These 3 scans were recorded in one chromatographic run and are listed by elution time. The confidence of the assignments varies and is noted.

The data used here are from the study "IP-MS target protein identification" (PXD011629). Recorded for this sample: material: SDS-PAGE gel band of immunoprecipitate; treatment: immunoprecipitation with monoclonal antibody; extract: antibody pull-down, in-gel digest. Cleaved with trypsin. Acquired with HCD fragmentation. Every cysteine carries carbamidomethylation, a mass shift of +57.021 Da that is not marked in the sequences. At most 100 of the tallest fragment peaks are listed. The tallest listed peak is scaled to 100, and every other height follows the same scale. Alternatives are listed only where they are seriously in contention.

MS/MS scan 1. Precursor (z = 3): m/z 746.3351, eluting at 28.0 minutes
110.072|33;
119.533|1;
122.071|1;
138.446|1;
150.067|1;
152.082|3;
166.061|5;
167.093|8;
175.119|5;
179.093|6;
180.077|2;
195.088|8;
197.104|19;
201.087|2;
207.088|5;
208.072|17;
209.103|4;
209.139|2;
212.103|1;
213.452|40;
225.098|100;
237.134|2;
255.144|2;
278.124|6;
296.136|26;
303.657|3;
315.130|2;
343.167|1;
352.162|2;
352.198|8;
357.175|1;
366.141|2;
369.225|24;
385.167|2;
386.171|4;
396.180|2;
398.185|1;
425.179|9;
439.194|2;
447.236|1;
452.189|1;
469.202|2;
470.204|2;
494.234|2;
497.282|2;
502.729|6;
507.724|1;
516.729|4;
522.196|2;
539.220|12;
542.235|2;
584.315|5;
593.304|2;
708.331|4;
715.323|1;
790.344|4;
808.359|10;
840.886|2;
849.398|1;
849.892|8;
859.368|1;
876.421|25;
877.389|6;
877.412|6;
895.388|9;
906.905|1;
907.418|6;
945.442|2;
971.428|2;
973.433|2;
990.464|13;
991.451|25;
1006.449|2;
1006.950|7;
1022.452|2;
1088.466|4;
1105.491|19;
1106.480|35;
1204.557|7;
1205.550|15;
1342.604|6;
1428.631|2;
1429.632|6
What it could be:
1) SHAENPTASHVDN[Deamidated]EYSQPPR 0.95
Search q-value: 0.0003
Annotated peaks: immonium H = 110.072, y1 = 175.119, a2 = 197.104, internal-AE = 201.087, b2-18 = 207.088, internal-HA = 209.103, internal-HV-28 = 209.139, internal-NP = 212.103, b2 = 225.098, internal-HV = 237.134, y2-17 = 255.144, b3-18 = 278.124, b3 = 296.136, internal-AEN = 315.130, internal-HVD = 352.162, y3-17 = 352.198, internal-PTAS = 357.175, y3 = 369.225, b4 = 425.179, b9-18(2+) = 439.194, internal-HAEN = 452.189, internal-PTASH = 494.234, y4 = 497.282, b10-18(2+) = 507.724, b10(2+) = 516.729, b5-17 = 522.196, b5 = 539.220, y5 = 584.315, internal-PTASHV = 593.304, y12(2+) = 715.323, b8-18 = 790.344, b8 = 808.359, y15-18(2+) = 840.886, y15(2+) = 849.892, y7 = 876.421, b9-18 = 877.389, b9 = 895.388, y16(2+) = 906.905, y17(2+) = 971.428, y8-18 = 973.433, y8 = 991.451, y18(2+) = 1006.950, y9-18 = 1088.466, y9 = 1106.480, y10 = 1205.550, y11 = 1342.604, y12 = 1429.632

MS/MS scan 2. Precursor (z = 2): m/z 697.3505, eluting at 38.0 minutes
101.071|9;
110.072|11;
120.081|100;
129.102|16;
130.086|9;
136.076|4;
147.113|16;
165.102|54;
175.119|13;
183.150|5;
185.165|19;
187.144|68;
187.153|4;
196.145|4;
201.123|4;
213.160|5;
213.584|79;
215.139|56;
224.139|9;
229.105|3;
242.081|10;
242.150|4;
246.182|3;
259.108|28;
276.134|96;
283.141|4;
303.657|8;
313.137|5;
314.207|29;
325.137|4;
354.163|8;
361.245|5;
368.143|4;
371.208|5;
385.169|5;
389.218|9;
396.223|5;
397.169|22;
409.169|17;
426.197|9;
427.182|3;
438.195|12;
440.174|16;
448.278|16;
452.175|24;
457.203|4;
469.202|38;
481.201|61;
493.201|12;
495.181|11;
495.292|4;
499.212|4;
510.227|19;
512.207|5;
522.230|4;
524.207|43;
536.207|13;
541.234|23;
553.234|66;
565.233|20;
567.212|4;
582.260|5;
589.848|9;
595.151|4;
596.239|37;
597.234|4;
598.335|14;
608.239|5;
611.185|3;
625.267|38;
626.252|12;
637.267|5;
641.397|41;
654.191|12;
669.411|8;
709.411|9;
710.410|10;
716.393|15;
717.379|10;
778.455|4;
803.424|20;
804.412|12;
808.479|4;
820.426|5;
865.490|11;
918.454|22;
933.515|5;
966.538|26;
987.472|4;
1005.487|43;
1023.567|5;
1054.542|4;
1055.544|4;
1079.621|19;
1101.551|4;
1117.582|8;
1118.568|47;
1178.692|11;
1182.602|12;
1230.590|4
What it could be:
1) FQLSN[Deamidated]SGPNSTIK 0.80
2) FQLSNSGPN[Deamidated]STIK 0.20
Annotated peaks for the leading candidate: immonium Q = 101.071, immonium F = 120.081, y1-18 = 129.102, y1-17 = 130.086, y1 = 147.113, b2-17 = 259.108, b2 = 276.134, y3 = 361.245, b3-18 = 371.208, b3 = 389.218, y4 = 448.278, y7 = 716.393, y8 = 803.424, y9 = 918.454, y10-18 = 987.472, y10 = 1005.487, y11-17 = 1101.551, y11 = 1118.568

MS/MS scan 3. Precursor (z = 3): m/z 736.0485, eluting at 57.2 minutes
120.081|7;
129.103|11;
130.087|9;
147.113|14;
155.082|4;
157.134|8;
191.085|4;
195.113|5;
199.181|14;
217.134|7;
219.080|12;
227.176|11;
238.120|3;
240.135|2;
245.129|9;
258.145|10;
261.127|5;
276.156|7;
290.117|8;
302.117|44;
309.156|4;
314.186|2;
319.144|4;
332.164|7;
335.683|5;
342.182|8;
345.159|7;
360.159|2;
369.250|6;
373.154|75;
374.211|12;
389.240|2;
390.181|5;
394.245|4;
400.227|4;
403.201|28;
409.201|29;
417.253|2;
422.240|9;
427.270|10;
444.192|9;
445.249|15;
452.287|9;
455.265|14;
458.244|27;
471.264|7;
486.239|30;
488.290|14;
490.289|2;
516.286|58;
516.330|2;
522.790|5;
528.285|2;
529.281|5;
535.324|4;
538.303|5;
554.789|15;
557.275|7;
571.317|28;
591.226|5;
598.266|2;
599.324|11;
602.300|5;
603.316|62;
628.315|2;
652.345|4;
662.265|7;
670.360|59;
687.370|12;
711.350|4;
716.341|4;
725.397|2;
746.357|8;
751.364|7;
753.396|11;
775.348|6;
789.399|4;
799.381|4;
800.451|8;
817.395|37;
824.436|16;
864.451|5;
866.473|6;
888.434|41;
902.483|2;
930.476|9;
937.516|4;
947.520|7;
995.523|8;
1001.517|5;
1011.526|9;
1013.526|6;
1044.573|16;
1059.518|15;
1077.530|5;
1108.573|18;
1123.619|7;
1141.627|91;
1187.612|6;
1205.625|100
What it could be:
1) ILMAAPGM[Dioxidation]AIPPFIM[Oxidation]NTLEK 0.45
2) ILM[Dioxidation]AAPGMAIPPFIM[Oxidation]NTLEK 0.40
Annotated peaks for the leading candidate: immonium F = 120.081, y1-18 = 129.103, y1-17 = 130.087, y1 = 147.113, a2 = 199.181, b2 = 227.176, internal-AAP = 240.135, y2-18 = 258.145, y2 = 276.156, internal-PPF = 342.182, y3 = 389.240, internal-IPPF = 455.265, y4 = 490.289, y9-64(2+) = 522.790, y9(2+) = 554.789, y10-64(2+) = 571.317, internal-PPFIM[Oxidation] = 602.300, y10(2+) = 603.316, y6-64 = 687.370, internal-PPFIM[Oxidation]N = 716.341, y6 = 751.364, a8 = 789.399, b8-18 = 799.381, y7-64 = 800.451, b8 = 817.395, y7 = 864.451, b9 = 888.434, y8-64 = 947.520, b10 = 1001.517, y8 = 1011.526, y9-64 = 1044.573, y9 = 1108.573, y10-64 = 1141.627, y10-18 = 1187.612, y10 = 1205.625